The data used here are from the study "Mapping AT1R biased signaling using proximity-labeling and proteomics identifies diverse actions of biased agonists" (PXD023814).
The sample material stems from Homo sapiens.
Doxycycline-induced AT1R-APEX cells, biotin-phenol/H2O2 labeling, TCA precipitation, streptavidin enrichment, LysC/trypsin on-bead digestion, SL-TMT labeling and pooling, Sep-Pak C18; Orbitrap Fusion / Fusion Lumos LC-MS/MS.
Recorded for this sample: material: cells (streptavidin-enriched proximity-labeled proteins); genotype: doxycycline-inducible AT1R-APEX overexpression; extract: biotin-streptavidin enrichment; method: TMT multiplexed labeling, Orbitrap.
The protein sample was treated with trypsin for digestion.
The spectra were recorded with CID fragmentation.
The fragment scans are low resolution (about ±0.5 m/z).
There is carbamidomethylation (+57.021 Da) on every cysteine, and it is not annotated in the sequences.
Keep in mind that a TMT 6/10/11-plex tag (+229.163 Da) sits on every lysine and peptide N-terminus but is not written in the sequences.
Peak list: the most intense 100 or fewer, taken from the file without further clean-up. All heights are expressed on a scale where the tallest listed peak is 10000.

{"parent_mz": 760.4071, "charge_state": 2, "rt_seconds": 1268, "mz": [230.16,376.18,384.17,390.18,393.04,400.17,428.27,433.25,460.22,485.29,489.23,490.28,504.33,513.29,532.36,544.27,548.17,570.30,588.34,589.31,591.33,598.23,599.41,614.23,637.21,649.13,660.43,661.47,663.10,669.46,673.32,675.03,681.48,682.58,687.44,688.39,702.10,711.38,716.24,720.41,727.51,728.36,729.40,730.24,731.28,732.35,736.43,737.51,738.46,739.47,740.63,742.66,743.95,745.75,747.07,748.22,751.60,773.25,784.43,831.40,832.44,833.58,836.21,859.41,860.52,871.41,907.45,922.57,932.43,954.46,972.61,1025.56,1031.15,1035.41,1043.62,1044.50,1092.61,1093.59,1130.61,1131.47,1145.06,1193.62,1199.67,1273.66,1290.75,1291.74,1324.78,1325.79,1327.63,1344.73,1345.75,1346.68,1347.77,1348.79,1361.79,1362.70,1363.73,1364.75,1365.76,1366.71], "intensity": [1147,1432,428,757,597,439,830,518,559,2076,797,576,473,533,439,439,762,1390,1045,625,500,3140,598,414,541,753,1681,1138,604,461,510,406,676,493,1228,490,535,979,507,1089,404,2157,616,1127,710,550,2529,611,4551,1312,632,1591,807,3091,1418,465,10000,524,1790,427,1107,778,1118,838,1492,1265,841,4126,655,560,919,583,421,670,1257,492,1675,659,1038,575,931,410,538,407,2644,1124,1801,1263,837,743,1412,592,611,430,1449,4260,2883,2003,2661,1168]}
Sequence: PTGLWSTASSQR (near certain)
Calculated monoisotopic mass: 1518.7993 Da; Mass error: +0.2 ppm; Share of listed intensity explained: 36%; Backbone bonds with an ion: 10 of 11; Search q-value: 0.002; Source protein: LIM domain-containing protein 1 (LIMD1, Q9UGP4); Protein positions: 259-270; Neutral mass: 1518.800 Da; Order taken from the database: S10-Q11
Fragment annotation:
  390.18 y3
  428.27 b2
  460.22 y4-NH3
  485.29 b3
  548.17 y5
  570.30 a4
  598.23 b4
  599.41 b4 13C
  736.43 y7
  737.51 y7 13C
  751.60 prec-H2O++
  784.43 b5
  871.41 b6
  922.57 y8
  954.46 b7-H2O
  972.61 b7
  1025.56 b8-H2O
  1043.62 b8
  1044.50 b8 13C
  1092.61 y10
  1093.59 y10 13C
  1130.61 b9
  1131.47 b9 13C
  1193.62 y11
  1199.67 b10-H2O
  1327.63 b11-H2O
  1345.75 b11
  1346.68 b11 13C